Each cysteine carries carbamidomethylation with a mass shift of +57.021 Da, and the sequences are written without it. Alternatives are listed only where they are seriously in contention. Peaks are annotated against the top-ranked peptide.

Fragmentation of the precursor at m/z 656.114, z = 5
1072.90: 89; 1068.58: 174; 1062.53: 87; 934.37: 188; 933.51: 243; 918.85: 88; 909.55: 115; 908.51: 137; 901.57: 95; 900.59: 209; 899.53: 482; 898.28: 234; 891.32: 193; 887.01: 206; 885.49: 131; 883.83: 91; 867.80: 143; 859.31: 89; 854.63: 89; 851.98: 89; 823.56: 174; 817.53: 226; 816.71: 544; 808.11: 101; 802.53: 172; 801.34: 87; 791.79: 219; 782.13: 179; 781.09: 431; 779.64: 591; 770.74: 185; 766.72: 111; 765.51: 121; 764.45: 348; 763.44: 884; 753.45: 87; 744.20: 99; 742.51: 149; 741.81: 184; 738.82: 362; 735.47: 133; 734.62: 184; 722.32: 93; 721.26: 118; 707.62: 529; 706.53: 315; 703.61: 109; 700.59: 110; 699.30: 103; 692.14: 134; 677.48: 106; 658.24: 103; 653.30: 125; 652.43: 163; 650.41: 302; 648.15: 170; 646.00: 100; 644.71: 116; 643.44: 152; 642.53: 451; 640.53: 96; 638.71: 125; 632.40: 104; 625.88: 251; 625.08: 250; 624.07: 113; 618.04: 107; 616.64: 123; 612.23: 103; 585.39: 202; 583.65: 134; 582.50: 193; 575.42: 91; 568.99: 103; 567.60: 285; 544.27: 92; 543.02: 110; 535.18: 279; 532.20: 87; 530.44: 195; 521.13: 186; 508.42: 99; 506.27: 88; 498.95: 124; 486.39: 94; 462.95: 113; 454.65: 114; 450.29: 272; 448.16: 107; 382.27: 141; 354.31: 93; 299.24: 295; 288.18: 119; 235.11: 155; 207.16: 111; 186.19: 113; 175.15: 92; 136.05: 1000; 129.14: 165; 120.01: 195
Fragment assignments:
m/z 175.15: y(1)+ +R
m/z 448.16: y(3)+ +WS
m/z 535.18: y(4)+ +S
m/z 763.44: y(6)+ +PM
m/z 891.32: y(7)+ +K
m/z 1062.53: y(9)+ +NG
m/z 706.53: y(12)++ +YDA
m/z 823.56: y(14)++ +YA
m/z 781.09: b(13)++
m/z 816.71: b(14)++ +A
m/z 898.28: b(15)++ +Y
m/z 933.51: b(16)++ +A
m/z 1072.90: b(18)++ +YD
m/z 299.24: a(2)+
m/z 707.62: b(12)++ or y(18)+++
m/z 120.01: immonium F
m/z 136.05: immonium Y
m/z 764.45: y(6)+ isotope
Interpretation: YYAAAHNLRPQQFAYAYDANGKPMSWSR
ID confidence: very strong
Chemical formula: C149H210N42O41S | Share of listed intensity explained: 32% | Bond coverage: 11 of 27 | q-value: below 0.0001 | From protein: Uncharacterized protein (TGME49_266630, A0A125YLZ6) | Protein positions: 232-259 | Organism: Toxoplasma gondii | Precursor neutral mass: 3275.534 Da | Order not shown by the fragments: Y1-F13, Y17-D18, N20-G21, P23-M24, W26-S27

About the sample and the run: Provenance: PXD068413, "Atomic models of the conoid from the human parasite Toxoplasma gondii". The biological material was derived from Toxoplasma gondii. Enzyme: trypsin. For these measurements the instrument was Orbitrap Eclipse. Fragment m/z values are accurate only to about 0.5.